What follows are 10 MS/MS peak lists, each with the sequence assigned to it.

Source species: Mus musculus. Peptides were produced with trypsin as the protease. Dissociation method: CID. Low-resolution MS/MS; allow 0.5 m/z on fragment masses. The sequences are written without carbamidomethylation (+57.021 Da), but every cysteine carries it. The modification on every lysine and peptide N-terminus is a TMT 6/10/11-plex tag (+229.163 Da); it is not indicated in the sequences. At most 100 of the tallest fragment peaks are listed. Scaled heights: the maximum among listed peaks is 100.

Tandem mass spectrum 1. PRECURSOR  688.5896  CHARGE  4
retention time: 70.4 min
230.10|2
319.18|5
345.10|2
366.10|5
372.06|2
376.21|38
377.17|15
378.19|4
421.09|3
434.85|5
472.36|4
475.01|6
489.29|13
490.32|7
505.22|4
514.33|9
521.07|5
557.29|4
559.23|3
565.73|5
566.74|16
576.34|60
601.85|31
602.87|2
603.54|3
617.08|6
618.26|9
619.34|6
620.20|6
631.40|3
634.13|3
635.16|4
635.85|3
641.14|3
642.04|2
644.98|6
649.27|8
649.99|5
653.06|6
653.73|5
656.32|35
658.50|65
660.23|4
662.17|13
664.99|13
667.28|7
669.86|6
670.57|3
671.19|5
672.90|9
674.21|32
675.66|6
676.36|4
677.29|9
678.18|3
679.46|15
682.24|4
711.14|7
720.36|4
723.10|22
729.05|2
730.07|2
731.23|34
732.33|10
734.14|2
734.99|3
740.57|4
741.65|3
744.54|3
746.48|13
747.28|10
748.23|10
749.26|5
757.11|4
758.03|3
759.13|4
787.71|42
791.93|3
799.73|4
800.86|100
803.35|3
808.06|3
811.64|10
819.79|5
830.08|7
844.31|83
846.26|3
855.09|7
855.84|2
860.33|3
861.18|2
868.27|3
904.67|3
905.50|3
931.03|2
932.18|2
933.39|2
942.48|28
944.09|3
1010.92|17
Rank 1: DPDCLLVATDRDPWHPLSDGSR [99%]
Interpreted peaks:
319.18 y(3)
731.23 y(7)
576.34 y(10)++
679.46 y(18)+++
557.29 b(3)
800.86 b(12)++
942.48 b(14)++
1010.92 b(15)++
732.33 y(7) isotope

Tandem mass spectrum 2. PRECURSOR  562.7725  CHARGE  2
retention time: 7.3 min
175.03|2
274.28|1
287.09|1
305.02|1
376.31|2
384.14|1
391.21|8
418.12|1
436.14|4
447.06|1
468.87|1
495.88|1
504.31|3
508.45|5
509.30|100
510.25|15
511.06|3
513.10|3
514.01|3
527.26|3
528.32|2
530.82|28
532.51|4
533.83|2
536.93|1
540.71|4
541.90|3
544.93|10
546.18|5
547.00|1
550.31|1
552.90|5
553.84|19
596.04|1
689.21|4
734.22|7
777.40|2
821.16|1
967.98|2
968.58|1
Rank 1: TNSSDSER [90%]
Interpreted peaks:
175.03 y(1)
391.21 y(3)
532.51 b(3)
734.22 b(5)
504.31 a(3)
553.84 precursor-H2O++

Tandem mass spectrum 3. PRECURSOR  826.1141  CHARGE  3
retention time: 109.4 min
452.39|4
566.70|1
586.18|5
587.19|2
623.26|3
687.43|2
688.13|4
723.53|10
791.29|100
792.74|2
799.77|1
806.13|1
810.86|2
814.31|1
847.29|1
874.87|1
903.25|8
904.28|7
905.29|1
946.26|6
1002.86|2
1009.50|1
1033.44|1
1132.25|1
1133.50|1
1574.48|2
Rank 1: DALSCAWVIEAQPGYPIK [90%]
Interpreted peaks:
586.18 y(3)
903.25 y(6)
452.39 y(6)++
623.26 b(9)++
688.13 b(10)++
723.53 b(11)++
946.26 b(15)++
587.19 y(3) isotope

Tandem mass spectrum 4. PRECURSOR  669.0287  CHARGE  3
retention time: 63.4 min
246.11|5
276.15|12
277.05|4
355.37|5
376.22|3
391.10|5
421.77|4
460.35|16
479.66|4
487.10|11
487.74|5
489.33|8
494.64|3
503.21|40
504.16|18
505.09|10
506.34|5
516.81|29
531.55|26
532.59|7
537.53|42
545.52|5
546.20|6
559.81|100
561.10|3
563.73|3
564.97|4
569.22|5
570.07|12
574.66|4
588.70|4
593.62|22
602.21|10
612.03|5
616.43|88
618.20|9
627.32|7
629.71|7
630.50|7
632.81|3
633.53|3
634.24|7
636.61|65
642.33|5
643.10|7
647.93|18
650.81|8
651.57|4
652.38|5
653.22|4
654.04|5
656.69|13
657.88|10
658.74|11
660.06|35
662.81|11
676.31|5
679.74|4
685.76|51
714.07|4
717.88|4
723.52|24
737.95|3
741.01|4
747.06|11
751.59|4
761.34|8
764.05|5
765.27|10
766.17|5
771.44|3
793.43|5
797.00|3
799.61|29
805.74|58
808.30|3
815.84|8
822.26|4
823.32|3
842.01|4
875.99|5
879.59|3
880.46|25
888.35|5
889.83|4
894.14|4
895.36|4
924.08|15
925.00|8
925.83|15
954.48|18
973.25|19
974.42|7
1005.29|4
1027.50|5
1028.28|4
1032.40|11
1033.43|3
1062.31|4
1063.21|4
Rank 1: PRPELPLPEGWEEAR [95%]
Interpreted peaks:
246.11 y(2)
973.25 y(8)
460.35 b(6)++
516.81 b(7)++
658.74 b(10)++
880.46 b(13)++
487.10 y(8)++ or y(4)-NH3
974.42 y(8) isotope

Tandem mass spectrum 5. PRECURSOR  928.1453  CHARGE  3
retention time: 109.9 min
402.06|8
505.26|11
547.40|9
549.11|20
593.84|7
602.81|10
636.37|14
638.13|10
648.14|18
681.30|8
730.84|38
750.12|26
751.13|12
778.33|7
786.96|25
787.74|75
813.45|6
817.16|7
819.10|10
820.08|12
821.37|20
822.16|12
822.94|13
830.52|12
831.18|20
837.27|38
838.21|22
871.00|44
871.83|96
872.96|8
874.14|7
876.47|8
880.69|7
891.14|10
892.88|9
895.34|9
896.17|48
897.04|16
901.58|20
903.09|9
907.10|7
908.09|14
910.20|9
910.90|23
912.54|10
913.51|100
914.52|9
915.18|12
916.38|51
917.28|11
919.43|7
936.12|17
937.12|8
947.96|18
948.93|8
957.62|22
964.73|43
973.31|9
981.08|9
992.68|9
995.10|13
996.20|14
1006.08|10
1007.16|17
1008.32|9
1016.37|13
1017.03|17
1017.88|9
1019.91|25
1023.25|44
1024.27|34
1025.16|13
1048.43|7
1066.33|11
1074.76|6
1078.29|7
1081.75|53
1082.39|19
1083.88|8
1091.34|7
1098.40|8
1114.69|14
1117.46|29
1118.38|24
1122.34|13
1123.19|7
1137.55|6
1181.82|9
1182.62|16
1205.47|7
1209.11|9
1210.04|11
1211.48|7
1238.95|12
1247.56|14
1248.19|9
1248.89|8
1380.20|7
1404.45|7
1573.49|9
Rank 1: VAFTPEDGSAAQGLSVSVSNSFLNR [99%]
Interpreted peaks:
402.06 y(3)
549.11 y(4)
750.12 y(6)
837.27 y(7)
936.12 y(8)
1023.25 y(9)
1122.34 y(10)
648.14 b(4)
730.84 b(13)++
1573.49 b(14)
787.74 b(14)++
973.31 b(18)++
1017.03 b(19)++
1117.46 b(21)++
1247.56 b(23)++
681.30 y(13)-H2O++
778.33 b(14)-H2O++
751.13 y(6) isotope
838.21 y(7) isotope
937.12 y(8) isotope
1024.27 y(9) isotope
1123.19 y(10) isotope

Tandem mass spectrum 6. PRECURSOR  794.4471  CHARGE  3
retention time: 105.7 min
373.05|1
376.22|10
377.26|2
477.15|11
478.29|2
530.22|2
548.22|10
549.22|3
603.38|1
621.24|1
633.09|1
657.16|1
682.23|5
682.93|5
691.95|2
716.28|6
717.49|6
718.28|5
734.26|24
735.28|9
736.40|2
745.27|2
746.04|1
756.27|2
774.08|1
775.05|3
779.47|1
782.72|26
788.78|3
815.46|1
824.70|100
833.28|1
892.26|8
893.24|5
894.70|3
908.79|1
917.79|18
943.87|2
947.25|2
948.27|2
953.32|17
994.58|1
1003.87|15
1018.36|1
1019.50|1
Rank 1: DYIASLPFQVANVWATK [99%]
Interpreted peaks:
376.22 y(1)
477.15 y(2)
548.22 y(3)
734.26 y(4)
947.25 y(6)
745.27 y(11)++
892.26 b(6)
682.23 b(10)++
775.05 b(12)++
824.70 b(13)++
917.79 b(14)++
953.32 b(15)++
1003.87 b(16)++
530.22 y(3)-H2O
716.28 y(4)-H2O
377.26 y(1) isotope
478.29 y(2) isotope
549.22 y(3) isotope
735.28 y(4) isotope
893.24 b(6) isotope

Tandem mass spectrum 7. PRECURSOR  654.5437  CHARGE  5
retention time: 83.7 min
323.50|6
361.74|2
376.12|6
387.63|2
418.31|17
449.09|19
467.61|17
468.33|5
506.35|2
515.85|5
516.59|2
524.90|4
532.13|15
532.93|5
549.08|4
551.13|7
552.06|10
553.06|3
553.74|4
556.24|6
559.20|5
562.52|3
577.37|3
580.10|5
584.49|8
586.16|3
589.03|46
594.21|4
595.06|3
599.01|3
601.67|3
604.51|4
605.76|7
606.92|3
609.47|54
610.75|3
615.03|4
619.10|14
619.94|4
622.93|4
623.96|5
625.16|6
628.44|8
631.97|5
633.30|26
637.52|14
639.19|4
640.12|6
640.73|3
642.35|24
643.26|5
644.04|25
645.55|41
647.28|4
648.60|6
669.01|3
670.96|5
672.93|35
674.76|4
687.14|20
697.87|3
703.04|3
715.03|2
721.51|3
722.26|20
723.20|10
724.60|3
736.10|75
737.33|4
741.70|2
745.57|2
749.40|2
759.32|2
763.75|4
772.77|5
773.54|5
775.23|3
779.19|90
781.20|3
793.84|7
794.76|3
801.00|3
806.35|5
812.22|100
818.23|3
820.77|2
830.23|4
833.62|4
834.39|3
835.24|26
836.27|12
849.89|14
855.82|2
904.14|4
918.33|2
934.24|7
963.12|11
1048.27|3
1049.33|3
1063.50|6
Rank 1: ISEYIVEFEGNREEPGKWEELTR [99%]
Interpreted peaks:
647.28 y(5)
672.93 y(9)++
644.04 y(14)+++
687.14 y(15)+++
736.10 y(16)+++
779.19 y(17)+++
812.22 y(18)+++
849.89 y(19)+++
722.26 b(4)
835.24 b(5)
418.31 b(5)++
1063.50 b(7)
963.12 b(14)++
723.20 b(4) isotope
836.27 b(5) isotope

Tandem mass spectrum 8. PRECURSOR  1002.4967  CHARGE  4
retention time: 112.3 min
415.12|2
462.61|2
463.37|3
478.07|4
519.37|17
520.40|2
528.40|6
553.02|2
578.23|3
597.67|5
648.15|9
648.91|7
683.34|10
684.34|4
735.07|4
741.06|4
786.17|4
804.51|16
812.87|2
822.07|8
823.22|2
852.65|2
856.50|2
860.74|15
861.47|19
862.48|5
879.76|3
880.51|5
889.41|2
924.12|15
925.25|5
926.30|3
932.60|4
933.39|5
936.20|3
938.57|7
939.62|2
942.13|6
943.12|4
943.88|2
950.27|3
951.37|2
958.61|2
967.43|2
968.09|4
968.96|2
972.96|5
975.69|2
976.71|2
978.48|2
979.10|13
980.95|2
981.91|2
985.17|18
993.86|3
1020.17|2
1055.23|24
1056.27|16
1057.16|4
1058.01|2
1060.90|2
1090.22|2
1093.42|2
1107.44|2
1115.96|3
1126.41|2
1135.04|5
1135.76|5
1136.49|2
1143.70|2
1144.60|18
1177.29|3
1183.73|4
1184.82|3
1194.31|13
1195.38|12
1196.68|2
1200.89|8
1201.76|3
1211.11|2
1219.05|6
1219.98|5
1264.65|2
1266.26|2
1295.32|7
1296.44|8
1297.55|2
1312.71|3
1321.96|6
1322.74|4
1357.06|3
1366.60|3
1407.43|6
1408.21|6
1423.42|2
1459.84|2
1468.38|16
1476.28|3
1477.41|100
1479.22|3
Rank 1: GQYYGGSLPNVNQIGSSSVDLAFQTPFQSSGLDTSR [99%]
Interpreted peaks:
478.07 y(4)
648.15 y(6)
735.07 y(7)
822.07 y(8)
950.27 y(9)
1194.31 y(11)
1295.32 y(12)
985.17 y(18)++
415.12 b(2)
741.06 b(4)
942.13 b(7)
1055.23 b(8)
683.34 b(11)++
860.74 b(14)++
924.12 b(7)-H2O
823.22 y(8) isotope
943.12 b(7) isotope
951.37 y(9) isotope
1056.27 b(8) isotope
1195.38 y(11) isotope

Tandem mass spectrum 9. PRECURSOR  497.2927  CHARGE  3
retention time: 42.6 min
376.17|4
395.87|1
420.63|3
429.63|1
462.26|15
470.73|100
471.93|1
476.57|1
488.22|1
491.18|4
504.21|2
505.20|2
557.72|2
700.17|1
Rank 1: DELISAQQK [90%]
Interpreted peaks:
376.17 y(1)
557.72 b(8)++
420.63 b(6)-H2O++
491.18 precursor-H2O+++

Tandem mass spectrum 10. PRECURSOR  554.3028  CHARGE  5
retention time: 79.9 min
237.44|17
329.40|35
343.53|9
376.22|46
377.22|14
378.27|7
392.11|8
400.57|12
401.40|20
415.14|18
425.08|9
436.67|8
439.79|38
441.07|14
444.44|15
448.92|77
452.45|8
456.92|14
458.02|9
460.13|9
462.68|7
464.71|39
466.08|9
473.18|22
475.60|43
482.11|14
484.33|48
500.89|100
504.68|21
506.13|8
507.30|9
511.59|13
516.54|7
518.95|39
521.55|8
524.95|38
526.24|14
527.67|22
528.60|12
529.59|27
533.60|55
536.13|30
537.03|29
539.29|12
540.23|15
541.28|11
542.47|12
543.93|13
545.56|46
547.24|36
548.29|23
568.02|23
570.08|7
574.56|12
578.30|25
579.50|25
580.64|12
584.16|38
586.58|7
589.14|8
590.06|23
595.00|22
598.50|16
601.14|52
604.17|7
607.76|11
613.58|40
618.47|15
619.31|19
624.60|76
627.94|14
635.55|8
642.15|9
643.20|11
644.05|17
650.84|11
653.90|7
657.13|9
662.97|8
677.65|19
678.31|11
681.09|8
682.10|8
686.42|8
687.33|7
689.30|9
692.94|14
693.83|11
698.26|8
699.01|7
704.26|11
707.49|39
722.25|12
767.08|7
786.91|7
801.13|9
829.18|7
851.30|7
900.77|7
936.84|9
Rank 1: AQGEASNLATTVAEEVAPAAPSPK [90%]
Interpreted peaks:
376.22 y(1)
473.18 y(2)
329.40 y(4)++
448.92 y(7)++
484.33 y(8)++
698.26 y(12)++
686.42 b(5)
786.91 b(14)++
377.22 y(1) isotope